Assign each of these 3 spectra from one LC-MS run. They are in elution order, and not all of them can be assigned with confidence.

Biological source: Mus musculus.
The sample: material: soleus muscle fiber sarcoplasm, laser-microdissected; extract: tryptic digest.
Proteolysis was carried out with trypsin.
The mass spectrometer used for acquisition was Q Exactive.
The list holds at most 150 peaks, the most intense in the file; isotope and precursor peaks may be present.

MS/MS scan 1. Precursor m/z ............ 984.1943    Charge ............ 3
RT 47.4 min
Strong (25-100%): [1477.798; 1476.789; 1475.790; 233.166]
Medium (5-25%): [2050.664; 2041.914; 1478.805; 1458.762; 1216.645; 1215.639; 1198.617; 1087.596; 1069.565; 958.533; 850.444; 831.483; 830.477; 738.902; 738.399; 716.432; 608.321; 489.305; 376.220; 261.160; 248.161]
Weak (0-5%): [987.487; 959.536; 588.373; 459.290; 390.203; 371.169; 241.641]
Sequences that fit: no confident match

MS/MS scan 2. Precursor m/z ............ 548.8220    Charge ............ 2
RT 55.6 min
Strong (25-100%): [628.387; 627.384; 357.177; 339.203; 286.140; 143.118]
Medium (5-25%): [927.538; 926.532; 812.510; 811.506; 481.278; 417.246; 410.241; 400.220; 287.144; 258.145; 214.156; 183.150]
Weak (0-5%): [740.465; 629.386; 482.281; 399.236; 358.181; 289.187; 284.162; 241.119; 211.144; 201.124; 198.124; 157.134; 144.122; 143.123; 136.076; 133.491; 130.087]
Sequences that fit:
1. LGADIIPELR (25%)
2. LGDAIIPELR (15%)
3. ELGGIPIVGNK (15%)
Assigned peaks (first sequence):
a2: 143.118
a2 M+1: 144.122
int. IP-CO: 183.150
int. IP: 211.144
a3: 214.156
b4: 357.177
b4 M+1: 358.181
y3-H2O: 399.236
y3-NH3: 400.220
y3: 417.246
y5: 627.384
y5 M+1: 628.387
y5 M+2: 629.386
y6: 740.465
y8: 926.532
y8 M+1: 927.538

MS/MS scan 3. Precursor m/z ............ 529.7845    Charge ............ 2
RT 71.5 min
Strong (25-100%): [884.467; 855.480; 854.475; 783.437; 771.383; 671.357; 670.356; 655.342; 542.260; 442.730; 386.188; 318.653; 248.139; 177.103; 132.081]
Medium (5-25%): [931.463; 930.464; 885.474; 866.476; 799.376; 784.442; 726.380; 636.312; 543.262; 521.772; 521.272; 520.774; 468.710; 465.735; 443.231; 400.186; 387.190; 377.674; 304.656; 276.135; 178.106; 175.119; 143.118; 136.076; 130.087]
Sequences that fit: no peptide assigned